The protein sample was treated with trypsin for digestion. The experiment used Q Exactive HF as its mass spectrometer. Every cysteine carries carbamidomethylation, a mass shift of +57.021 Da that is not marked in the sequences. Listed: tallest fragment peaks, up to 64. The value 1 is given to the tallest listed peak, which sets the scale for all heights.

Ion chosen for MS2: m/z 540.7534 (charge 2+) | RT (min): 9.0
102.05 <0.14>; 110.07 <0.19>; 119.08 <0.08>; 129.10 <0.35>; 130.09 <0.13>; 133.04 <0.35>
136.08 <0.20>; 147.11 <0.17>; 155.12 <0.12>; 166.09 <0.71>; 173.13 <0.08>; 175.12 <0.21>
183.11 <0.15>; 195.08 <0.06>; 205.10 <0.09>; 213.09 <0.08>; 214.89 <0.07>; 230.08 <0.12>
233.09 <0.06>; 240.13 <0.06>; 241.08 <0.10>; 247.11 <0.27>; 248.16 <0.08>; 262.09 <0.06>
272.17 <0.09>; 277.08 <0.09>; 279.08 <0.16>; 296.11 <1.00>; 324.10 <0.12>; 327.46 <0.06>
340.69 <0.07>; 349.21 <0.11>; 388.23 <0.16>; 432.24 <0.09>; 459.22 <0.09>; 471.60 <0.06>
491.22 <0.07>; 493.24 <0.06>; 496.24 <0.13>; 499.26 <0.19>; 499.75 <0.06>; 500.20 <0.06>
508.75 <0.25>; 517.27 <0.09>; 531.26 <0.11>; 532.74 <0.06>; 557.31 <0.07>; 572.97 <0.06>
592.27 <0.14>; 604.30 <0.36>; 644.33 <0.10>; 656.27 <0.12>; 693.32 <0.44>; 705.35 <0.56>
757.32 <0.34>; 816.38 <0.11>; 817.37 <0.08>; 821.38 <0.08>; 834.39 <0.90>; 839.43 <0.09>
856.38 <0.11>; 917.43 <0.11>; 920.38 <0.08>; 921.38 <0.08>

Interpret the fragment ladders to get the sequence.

At charge 2+, a precursor m/z of 540.7534 gives a neutral mass of 1079.492 Da.

y ions: C-terminus first, starting mass water plus a proton (19.018):
y1 175.12: +156.10 = R
y? 388.23: +213.11 = tentatively G + R, or N + V, order unknown
y? 517.27: +129.04 = E
y? 604.30: +87.03 = S
y? 705.35: +101.05 = T
y? 834.39: +129.04 = E
From the last y ion to the intact peptide (MH+): 246.11 = tentatively M(+15.99) + V, order unknown

These singly charged ions give only part of the sequence: (246.11 Da)ETSE(213.11 Da)R.

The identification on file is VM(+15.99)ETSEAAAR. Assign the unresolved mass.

VM(+15.99) accounts for the 246.11 gap (calc. 246.104).
AAA accounts for the 213.11 gap (calc. 213.111).
Calculated mass 1079.492 Da; observed 1079.492 Da.

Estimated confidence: confident
Peak assignments:
175.12: y1 +R
388.23: y4 +AAA
517.27: y5 +E
604.30: y6 +S
705.35: y7 +T
834.39: y8 +E
491.22: y9++ +M(+15.99)
247.11: b2 +VM(+15.99)
499.26: y5-H2O
816.38: y8-H2O
817.37: y8-NH3
917.43: y9-CH4SO
459.22: y9-CH4SO++
183.11: b2-CH4SO
508.75: prec-CH4SO++
102.05: E immonium